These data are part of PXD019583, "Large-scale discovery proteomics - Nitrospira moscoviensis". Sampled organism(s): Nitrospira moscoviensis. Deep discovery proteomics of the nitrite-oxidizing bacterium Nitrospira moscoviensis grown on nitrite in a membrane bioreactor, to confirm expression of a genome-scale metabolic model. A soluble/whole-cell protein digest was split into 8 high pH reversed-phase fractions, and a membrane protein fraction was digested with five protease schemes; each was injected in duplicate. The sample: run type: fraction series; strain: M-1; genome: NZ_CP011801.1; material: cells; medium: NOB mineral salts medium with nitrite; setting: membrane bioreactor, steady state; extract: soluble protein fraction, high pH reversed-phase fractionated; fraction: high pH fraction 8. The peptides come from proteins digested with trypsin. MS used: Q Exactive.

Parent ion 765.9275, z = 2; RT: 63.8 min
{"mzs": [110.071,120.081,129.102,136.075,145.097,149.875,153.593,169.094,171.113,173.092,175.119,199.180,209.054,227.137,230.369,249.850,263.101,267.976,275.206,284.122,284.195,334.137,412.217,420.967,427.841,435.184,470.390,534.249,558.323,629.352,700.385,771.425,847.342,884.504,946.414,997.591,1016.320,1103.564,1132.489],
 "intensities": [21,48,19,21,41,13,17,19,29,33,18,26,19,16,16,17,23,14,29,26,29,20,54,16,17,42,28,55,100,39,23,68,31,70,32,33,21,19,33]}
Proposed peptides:
1) TAFDVILAAAPADKK (prob. 99%)
Mods: none
Theoretical neutral mass: 1529.8453 Da
Cleavages seen: 9 of 14
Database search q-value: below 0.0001
Protein: Multifunctional fusion protein (rplJL, A0A0K2G9H7)
Position in protein: 243-257
Taxon: Nitrospira moscoviensis
Neutral mass: 1529.840 Da
Order not shown by the fragments: T1-A2, F3-D4, P11-D13
Ions assigned: 275.206: y2 | 558.323: y5 | 629.352: y6 | 700.385: y7 | 771.425: y8 | 884.504: y9 | 997.591: y10 | 173.092: b2 | 435.184: b4 | 534.249: b5 | 129.102: y1-H2O | 145.097: a2 | 169.094: internal AP | 263.101: internal FD | 284.122: internal PAD | 334.137: internal AFD | 412.217: internal PADK | 120.081: imm. F